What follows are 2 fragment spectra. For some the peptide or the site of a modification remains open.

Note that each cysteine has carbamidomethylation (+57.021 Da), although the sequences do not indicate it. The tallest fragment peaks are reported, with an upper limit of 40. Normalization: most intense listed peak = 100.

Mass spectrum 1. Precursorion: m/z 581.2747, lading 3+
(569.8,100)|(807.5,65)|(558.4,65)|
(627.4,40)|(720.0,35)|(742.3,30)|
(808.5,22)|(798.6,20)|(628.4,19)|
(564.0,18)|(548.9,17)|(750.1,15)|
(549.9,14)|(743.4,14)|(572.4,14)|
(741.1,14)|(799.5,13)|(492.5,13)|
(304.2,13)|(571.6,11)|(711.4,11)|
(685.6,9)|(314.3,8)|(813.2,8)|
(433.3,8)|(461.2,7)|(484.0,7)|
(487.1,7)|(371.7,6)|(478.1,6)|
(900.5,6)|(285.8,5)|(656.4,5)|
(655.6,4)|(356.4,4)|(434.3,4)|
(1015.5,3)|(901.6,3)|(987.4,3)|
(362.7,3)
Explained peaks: {"y2 +ER": 304.2, "y3 +E": 433.3, "y4 2+ +H": 285.8, "y5 +G": 627.4, "y5 2+": 314.3, "y6 +N(deam)": 742.3, "y6 2+": 371.7, "y8 +SA": 900.5, "y12 2+": 685.6, "y13 2+ +E": 750.1, "y14 2+ +D": 807.5, "b4": 487.1, "b10 2+": 558.4, "b12 2+ +GH": 655.6, "b13 2+ +E": 720.0, "y13-H2O 2+": 741.1, "y14-H2O 2+": 798.6, "y6 M+1": 743.4, "y8 M+1": 901.6}
Peptide call: KDENKLNSAN(deam)GHEER
Conf.: 99%
Alternatives: none close
Precursor mass error: -0.2 ppm
Intensity explained: 55%
Bonds covered: 10 of 14

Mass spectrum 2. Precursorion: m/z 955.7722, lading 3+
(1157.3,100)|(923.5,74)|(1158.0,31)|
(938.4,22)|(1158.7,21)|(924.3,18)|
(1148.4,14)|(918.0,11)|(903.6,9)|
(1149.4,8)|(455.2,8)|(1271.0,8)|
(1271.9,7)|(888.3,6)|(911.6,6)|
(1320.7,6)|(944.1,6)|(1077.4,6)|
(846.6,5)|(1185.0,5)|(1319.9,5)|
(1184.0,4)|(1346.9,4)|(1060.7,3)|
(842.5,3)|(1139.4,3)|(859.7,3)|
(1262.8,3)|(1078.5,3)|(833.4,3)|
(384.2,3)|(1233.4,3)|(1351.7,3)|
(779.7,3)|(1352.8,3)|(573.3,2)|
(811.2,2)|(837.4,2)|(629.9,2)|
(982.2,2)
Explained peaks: {"y7": 833.4, "y9 +DE": 1077.4, "y10 +A": 1148.4, "y21 2+": 1157.3, "y24 2+ +S(ph)GT": 1319.9, "b16 2+": 859.7, "b5-H3PO4": 455.2, "b23-H3PO4 2+": 1185.0, "b18-H3PO4 2+ or b8": 903.6, "p-H3PO4 3+": 923.5, "y9 M+1": 1078.5, "y10 M+1": 1149.4}
Peptide call: VKS(ph)GTPPRPGSVTNMQADECTATPQR
Conf.: 70%
Alternatives: VKSGT(ph)PPRPGSVTNMQADECTATPQR - 10%; VKSGTPPRPGS(ph)VTNMQADECTATPQR - 5%
Localization is not certain.

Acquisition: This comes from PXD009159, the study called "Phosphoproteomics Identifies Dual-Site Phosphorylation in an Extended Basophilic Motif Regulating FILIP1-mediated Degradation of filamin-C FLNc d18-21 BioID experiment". Sample origin: Mus musculus. The study asks which proteins lie close to the filamin-C (FLNc) Ig-like domains 18-21, including its unique insert, in contracting mouse myotubes, using quantitative BioID. SILAC-labelled C2 myotubes expressing BirA* alone, BirA*-FLNc d18-21 with biotin, or BirA*-FLNc d18-21 without biotin were mixed 1:1:1 before streptavidin pull-down. Triple SILAC C2 myotubes with electrical pulse stimulation for 4 h, 50 µM biotin for 24 h, lysates mixed 1:1:1, streptavidin bead capture, on-bead trypsin digestion, nano-RPLC C18 on LTQ Orbitrap Elite with CID. Sample details: strain: C2; material: myotubes; treatment: electrical pulse stimulation 4 h; time: differentiation day 4; extract: streptavidin pull-down of biotinylated proteins; mixed conditions: BirA* control, BirA*-FLNc d18-21 with biotin, BirA*-FLNc d18-21 without biotin. The digesting enzyme was trypsin. Tandem mass spectra were obtained on LTQ Orbitrap Elite. Fragment masses are of low resolution, good to about 0.5 m/z.